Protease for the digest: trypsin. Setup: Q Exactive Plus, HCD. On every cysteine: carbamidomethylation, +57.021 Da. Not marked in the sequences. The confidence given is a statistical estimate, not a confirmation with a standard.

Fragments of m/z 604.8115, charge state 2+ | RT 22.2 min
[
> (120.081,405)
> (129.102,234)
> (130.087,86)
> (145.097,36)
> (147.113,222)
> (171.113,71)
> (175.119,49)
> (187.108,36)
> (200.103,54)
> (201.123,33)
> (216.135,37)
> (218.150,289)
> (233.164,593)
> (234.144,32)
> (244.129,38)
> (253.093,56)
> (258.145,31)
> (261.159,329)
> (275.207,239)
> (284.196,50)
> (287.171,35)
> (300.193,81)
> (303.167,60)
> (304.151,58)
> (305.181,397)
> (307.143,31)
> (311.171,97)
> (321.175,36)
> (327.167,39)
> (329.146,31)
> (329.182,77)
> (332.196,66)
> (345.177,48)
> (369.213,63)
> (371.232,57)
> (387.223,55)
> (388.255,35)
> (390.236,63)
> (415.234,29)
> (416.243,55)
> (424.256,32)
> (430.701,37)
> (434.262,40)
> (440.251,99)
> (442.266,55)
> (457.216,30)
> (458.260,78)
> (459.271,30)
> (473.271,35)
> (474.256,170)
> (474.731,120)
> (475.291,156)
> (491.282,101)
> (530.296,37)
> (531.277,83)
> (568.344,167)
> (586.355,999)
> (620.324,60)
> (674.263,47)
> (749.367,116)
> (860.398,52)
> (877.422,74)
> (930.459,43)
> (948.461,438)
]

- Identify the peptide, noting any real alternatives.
  FLAQEETN(+0.98)KK (prob. 99%)

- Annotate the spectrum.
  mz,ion
120.08,F immonium
129.10,y1-H2O
130.09,y1-NH3
147.11,y1
200.10,int AQ
216.14,int N(+0.98)K-CO
233.16,a2
244.13,int N(+0.98)K
261.16,b2
275.21,y2
327.17,int TN(+0.98)K-H2O
329.15,int AQE
332.20,b3
345.18,int TN(+0.98)K
390.24,y3
430.70,y7-NH3^2+
473.27,y4-H2O
474.26,y4-NH3
474.73,y8^2+
491.28,y4
531.28,y9^2+
620.32,y5
749.37,y6
860.40,y7-NH3
877.42,y7
930.46,y8-H2O
948.46,y8

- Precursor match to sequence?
  Calc. m/z 604.8115, error 0.0 ppm.